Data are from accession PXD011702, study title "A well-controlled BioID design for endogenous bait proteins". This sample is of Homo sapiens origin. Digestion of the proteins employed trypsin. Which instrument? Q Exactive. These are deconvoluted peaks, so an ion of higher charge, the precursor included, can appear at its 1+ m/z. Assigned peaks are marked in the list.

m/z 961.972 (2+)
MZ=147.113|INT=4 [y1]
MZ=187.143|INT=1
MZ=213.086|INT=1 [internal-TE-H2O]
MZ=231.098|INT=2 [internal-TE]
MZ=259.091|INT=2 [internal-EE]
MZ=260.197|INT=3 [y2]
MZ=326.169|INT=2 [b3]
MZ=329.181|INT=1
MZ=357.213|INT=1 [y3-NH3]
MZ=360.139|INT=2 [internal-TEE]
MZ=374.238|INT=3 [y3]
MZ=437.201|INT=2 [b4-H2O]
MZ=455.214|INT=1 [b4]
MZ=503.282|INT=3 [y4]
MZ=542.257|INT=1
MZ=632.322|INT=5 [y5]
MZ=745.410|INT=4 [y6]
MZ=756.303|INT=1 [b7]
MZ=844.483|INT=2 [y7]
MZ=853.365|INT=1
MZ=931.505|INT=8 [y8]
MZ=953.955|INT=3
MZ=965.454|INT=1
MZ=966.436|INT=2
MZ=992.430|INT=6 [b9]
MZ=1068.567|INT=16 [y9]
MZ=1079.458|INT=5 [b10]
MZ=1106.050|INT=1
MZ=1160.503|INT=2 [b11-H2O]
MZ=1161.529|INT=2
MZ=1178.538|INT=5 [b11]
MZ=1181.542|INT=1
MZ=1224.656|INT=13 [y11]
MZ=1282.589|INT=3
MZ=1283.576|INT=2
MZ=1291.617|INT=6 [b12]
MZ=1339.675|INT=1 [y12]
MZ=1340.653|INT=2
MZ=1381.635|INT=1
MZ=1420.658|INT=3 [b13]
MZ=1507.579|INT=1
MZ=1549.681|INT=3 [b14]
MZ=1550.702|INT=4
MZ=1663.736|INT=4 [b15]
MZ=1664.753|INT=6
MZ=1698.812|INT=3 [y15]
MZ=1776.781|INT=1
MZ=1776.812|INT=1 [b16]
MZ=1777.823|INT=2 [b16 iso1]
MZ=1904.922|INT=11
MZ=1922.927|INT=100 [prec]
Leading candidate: (pyro)-QLTEEDGVHSVIEENIK (very high)
Modifications: cyclisation to pyroglutamate on the N-terminus | Molecular formula: C82H131N21O32 | Monoisotopic mass: 1921.9269 Da | Share of listed intensity explained: 82% | Bond coverage: 15 of 16 | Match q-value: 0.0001 | Source protein: Acetyl-CoA carboxylase 1 (ACACA, Q13085) | Residues: 2277-2293 | Taxon: Homo sapiens | Measured neutral mass: 1921.929 Da